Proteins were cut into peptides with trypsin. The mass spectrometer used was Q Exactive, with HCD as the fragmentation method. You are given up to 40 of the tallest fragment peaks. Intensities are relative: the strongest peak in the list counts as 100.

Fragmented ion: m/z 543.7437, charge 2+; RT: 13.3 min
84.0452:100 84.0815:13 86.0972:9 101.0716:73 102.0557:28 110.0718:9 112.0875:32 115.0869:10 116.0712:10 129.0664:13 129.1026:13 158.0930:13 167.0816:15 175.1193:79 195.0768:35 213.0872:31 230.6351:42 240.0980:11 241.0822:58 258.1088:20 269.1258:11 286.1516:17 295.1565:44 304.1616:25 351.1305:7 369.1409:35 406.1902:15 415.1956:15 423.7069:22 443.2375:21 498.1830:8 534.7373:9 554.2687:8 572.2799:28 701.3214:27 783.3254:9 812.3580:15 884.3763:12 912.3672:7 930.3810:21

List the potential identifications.
(pyro)-QEQEERER
Match confidence: 99%
Other contenders: n/a

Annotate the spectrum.
175.12: y1 +R | 304.16: y2 +E | 295.16: y4++ +ER | 423.71: y6++ +QE | 241.08: b2 +(pyro)-QE | 369.14: b3 +Q | 498.18: b4 +E | 783.33: b6 +ER | 912.37: b7 +E | 158.09: y1-NH3 | 286.15: y2-H2O | 443.24: y3-NH3 | 572.28: y4-NH3 | 701.32: y5-NH3 | 415.20: y6-NH3++ | 351.13: b3-H2O | 84.05: a1 | 213.09: a2 | 884.38: a7 | 534.74: precursor-H2O++ | 240.10: int EQ-H2O | 258.11: int EQ | 101.07: Q immonium | 102.06: E immonium | 112.09: R-NH3 immonium

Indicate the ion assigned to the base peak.
m/z 84.0452 is due to a1, that is, the first residue (Q), charge 1+, minus CO.

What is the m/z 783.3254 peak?
Peak m/z 783.3254 -> b6: the first 6 residues (QEQEER), charge 1+.

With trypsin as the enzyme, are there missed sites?
Yes: after R6 (1 in all).